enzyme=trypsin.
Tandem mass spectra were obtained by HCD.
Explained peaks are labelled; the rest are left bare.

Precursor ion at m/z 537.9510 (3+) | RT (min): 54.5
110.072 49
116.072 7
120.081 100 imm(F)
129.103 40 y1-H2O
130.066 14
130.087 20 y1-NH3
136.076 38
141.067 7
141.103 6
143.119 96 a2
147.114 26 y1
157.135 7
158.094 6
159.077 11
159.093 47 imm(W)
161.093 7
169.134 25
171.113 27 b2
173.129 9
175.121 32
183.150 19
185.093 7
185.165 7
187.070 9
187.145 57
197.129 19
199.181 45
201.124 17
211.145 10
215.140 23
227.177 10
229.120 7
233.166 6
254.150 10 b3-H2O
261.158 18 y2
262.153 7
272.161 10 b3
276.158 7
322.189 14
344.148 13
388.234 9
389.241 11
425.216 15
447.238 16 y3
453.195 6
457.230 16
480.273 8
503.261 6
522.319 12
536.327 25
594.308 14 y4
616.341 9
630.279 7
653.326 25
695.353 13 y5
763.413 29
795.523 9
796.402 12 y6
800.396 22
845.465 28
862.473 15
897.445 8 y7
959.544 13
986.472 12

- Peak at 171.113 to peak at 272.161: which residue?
  Gap of 101.048 observed, consistent with residue mass 101.048 for threonine (T).

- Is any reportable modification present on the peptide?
  No, there is none to report.

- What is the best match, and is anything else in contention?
  GITITSAATTTFWNK (99%)

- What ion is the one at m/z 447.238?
  m/z 447.238 is identified as y3, representing the last 3 residues (WNK), charge 1+.

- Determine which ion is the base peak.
  m/z 120.081 = imm(F); the immonium ion of phenylalanine.

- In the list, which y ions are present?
  y1, y2, y3, y4, y5, y6 and y7.